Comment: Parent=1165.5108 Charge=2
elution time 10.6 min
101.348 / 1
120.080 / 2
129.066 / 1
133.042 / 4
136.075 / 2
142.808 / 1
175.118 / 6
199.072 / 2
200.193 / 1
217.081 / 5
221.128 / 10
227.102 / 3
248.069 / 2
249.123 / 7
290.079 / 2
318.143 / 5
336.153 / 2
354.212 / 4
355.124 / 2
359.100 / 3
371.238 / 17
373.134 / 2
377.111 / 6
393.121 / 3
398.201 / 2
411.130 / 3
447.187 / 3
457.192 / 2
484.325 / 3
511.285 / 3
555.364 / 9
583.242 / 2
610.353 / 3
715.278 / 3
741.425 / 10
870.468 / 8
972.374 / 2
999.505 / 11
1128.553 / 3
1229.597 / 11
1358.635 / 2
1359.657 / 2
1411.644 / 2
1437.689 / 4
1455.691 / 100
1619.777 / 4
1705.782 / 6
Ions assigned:
ion	m/z
y1 +R	175.118
y3 +PV	371.238
y4 +L	484.325
y5 +A	555.364
y7 +GE	741.425
y8 +E	870.468
y9 +E	999.505
y10 +E	1128.553
y11 +T	1229.597
y12 +E	1358.635
y13 +P	1455.691
y15 +SY	1705.782
b2 +TF	249.123
b3 +S	336.153
b8	972.374
y3-17	354.212
y13-18	1437.689
b3-18	318.143
b4-18	447.187
a2	221.128
internal SE-18	199.072
internal SE	217.081
internal PE	227.102
internal C(+57.02)S	248.069
internal EC(+57.02)	290.079
internal SEC(+57.02)-18	359.100
internal SEC(+57.02)	377.111
internal C(+57.02)SY-18	393.121
internal C(+57.02)SY	411.130
internal PETE	457.192
internal PETEEE	715.278
immonium F	120.080
immonium C(cam)	133.042
immonium Y	136.075
Candidates, best first:
  TFSEC(+57.02)SYPETEEEGEALPVR 0.99
Modified residues: carbamidomethylation on C5
Chemical formula: C99H148N24O39S
Explained intensity: 91%
Bond coverage: 14 of 19
Order not fixed by the main ion series: T1-F2, E4-C5, S6-Y7, G14-E15, P18-V19

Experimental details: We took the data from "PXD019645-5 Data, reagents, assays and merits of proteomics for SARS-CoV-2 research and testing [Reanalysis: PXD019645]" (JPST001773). Proteolytic enzyme: trypsin. The data come from Orbitrap Fusion Lumos.